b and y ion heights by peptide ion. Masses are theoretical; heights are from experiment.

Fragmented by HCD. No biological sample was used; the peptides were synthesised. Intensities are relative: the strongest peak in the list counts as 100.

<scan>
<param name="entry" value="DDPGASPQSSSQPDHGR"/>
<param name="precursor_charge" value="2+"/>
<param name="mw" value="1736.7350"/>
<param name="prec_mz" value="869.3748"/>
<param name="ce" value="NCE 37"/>
<masses>369.199 1195.545 581.279 970.434 1282.577 598.276 883.402 232.140 385.135 456.173 796.370 175.119 1098.492 543.205 754.348 1410.636 641.792 549.750 1353.614 231.061 484.226</masses>
<heights>100 72 47 30 23 22 16 15 15 14 11 10 10 8 7 7 6 5 4 3 3</heights>
<annotation>"y3" "y11" "y5" "y9" "y12" "y11++" "y8" "y2" "b4" "b5" "y7" "y1" "y10" "b6" "y15++" "y14" "y12++" "y10++" "y13" "b2" "y4"</annotation>
</scan>

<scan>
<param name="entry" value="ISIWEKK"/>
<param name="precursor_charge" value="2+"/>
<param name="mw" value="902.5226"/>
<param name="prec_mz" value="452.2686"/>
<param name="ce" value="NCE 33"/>
<masses>790.446 590.330 275.208 147.113 703.414 201.123 404.250 395.727 352.211 295.668</masses>
<heights>100 67 51 38 37 28 20 10 7 2</heights>
<annotation>"y6" "y4" "y2" "y1" "y5" "b2" "y3" "y6++" "y5++" "y4++"</annotation>
</scan>

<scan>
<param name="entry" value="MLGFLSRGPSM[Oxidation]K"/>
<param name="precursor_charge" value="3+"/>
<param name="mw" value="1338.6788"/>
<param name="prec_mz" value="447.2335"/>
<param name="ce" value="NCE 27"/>
<masses>548.284 604.826 245.132 446.239 519.774 778.388 147.113 891.472 389.697 294.148 302.153 535.254 691.356</masses>
<heights>100 45 11 10 8 7 5 4 3 2 2 2 1</heights>
<annotation>"y10++" "y11++" "b2" "y8++" "y9++" "y7" "y1" "y8" "y7++" "y2" "b3" "y5" "y6"</annotation>
</scan>

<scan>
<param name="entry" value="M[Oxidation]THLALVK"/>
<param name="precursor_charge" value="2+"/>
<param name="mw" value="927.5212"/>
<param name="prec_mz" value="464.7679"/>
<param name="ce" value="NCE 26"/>
<masses>147.113 683.354 340.726 680.445 782.423 570.270 543.386 246.181 430.302 249.090 499.233 386.149 781.493 391.250 359.265 342.181 285.639</masses>
<heights>100 83 65 61 50 35 33 31 27 25 19 14 14 11 9 4 1</heights>
<annotation>"y1" "b6" "y6++" "y6" "b7" "b5" "y5" "y2" "y4" "b2" "b4" "b3" "y7" "y7++" "y3" "b6++" "b5++"</annotation>
</scan>

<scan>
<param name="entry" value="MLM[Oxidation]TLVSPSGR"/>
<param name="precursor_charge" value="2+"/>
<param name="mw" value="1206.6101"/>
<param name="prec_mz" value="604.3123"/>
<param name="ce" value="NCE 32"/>
<masses>416.225 602.326 503.257 816.457 245.132 715.410 175.119 392.167 493.215 606.299 232.140 482.250 319.172 705.367 792.399</masses>
<heights>100 64 61 58 37 27 14 11 8 5 4 3 2 2 2</heights>
<annotation>"y4" "y6" "y5" "y8" "b2" "y7" "y1" "b3" "b4" "b5" "y2" "y9++" "y3" "b6" "b7"</annotation>
</scan>

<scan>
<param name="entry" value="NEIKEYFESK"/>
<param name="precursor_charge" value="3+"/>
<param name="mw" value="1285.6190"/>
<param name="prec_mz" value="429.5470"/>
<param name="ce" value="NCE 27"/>
<masses>234.145 510.256 465.732 363.187 522.274 802.362 673.319 255.632 147.113 244.093 337.163 930.457 586.795 357.177 614.314 777.378 182.097 243.140 389.193</masses>
<heights>100 100 93 78 61 51 34 32 27 25 14 12 10 8 4 4 3 2 2</heights>
<annotation>"y2" "y4" "y7++" "y3" "y8++" "y6" "y5" "y4++" "y1" "b2" "y5++" "y7" "y9++" "b3" "b5" "b6" "y3++" "b4++" "b6++"</annotation>
</scan>

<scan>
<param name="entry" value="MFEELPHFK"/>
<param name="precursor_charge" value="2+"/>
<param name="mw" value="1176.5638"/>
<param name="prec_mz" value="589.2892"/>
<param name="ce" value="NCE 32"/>
<masses>528.293 899.462 279.116 1046.531 770.420 641.377 294.181 431.240 408.159 523.769 537.201 147.113 884.397 450.235</masses>
<heights>100 80 39 35 33 22 20 18 13 13 9 7 2 1</heights>
<annotation>"y4" "y7" "b2" "y8" "y6" "y5" "y2" "y3" "b3" "y8++" "b4" "y1" "b7" "y7++"</annotation>
</scan>

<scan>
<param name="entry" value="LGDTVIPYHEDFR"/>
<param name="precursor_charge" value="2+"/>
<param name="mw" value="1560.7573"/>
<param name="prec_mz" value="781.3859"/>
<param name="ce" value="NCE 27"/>
<masses>963.432 486.256 1076.516 322.187 538.762 387.187 286.140 482.220 599.340 724.844 1175.584 1240.584 866.379 566.257</masses>
<heights>100 24 22 21 10 8 6 6 6 5 5 5 4 3</heights>
<annotation>"y7" "b5" "y8" "y2" "y8++" "b4" "b3" "y7++" "b6" "y12++" "y9" "b11" "y6" "y4"</annotation>
</scan>

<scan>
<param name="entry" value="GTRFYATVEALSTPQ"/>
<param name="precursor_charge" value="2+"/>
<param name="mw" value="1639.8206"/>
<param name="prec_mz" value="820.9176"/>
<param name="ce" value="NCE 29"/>
<masses>244.129 1397.706 147.076 1209.626 1096.542 345.177 1025.505 513.256 1296.658 548.775 896.462 797.394 625.309 696.346 448.735 648.833</masses>
<heights>100 32 12 12 10 8 8 7 7 6 5 3 2 2 1 1</heights>
<annotation>"y2" "b13" "y1" "b11" "b10" "y3" "b9" "b9++" "b12" "b10++" "b8" "b7" "b5" "b6" "b8++" "b12++"</annotation>
</scan>

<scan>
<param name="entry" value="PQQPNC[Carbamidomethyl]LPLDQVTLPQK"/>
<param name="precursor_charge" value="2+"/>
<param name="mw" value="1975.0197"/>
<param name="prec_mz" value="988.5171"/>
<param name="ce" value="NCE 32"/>
<masses>372.224 226.119 354.177 1138.647 838.388 1622.857 586.356 485.308 813.483 725.304 811.932 565.273 928.510 1163.551 275.171 685.424 875.961 1048.524 1411.761 1604.810 147.113 1291.610 1390.678 1525.804</masses>
<heights>100 86 80 50 22 18 13 12 11 7 7 6 6 6 4 4 4 3 3 3 2 2 2 1</heights>
<annotation>"y3" "b2" "b3" "y10" "b7" "y14" "y5" "y4" "y7" "b6" "y14++" "b5" "y8" "b10" "y2" "y6" "y15++" "b9" "y12" "b14" "y1" "b11" "b12" "y13"</annotation>
</scan>

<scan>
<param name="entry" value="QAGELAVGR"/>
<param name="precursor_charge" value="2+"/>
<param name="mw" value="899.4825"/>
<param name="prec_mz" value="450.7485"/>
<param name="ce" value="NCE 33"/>
<masses>701.394 402.246 515.330 331.209 232.140 772.431 175.119 644.373 200.103 257.124 258.169</masses>
<heights>100 97 86 43 35 29 20 14 10 2 2</heights>
<annotation>"y7" "y4" "y5" "y3" "y2" "y8" "y1" "y6" "b2" "b3" "y5++"</annotation>
</scan>

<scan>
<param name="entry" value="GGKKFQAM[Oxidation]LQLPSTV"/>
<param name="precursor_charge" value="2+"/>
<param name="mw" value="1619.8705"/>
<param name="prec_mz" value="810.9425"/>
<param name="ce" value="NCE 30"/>
<masses>403.219 1218.666 219.134 516.303 553.295 609.837 1105.582 646.367 977.524 306.166 243.145 518.309 371.240 658.363 717.404 864.440 489.266 701.879 752.403 118.086</masses>
<heights>100 43 26 20 12 12 12 8 7 6 5 5 4 4 4 4 3 3 3 2</heights>
<annotation>"y4" "b11" "y2" "y5" "b10++" "b11++" "b10" "b6" "b9" "y3" "b3" "b5" "b4" "b12++" "b7" "b8" "b9++" "b13++" "b14++" "y1"</annotation>
</scan>

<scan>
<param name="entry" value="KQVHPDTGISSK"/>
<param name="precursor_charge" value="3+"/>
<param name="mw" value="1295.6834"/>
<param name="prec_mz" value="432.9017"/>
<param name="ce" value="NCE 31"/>
<masses>402.709 804.410 493.288 592.330 707.357 147.113 575.796 234.145 321.177 471.238 491.282 432.222 353.188 584.801 247.148 356.229 403.711 863.437 520.772</masses>
<heights>100 52 51 51 39 22 20 17 17 17 15 13 11 11 8 8 7 7 5</heights>
<annotation>"y8++" "y8" "b4" "y6" "y7" "y1" "b11++" "y2" "y3" "y9++" "y5" "b8++" "b6++" "y11++" "b4++" "b3" "b7++" "b8" "y10++"</annotation>
</scan>